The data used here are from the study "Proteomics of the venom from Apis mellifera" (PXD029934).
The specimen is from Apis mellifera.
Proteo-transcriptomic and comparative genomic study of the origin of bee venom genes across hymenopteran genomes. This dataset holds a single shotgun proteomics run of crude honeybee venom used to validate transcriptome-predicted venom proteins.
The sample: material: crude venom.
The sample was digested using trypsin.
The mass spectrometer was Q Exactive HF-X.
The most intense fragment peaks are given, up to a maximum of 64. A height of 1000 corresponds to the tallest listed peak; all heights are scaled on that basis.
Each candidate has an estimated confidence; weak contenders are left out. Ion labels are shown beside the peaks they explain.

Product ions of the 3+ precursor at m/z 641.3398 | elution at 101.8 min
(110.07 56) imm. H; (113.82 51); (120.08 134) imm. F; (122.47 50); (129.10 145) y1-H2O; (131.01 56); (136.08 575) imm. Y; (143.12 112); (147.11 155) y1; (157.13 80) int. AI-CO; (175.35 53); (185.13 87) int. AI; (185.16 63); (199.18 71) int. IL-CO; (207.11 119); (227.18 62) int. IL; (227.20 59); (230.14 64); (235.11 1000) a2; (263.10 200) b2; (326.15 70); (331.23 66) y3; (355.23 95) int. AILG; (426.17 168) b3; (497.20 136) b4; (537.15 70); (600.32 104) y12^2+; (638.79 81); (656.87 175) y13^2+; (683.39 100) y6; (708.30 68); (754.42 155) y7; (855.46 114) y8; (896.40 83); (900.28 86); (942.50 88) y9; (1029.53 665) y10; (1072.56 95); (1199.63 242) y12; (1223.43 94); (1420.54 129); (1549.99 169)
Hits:
1) DFYAILGISSTASQHAIK (very high, 99%)
PTMs: none
Molecular formula: C87H136N22O27
Calculated monoisotopic mass: 1920.9945 Da
Mass error: +1.6 ppm
Explained intensity: 75%
Bond coverage: 12 of 17
Measured neutral mass: 1920.998 Da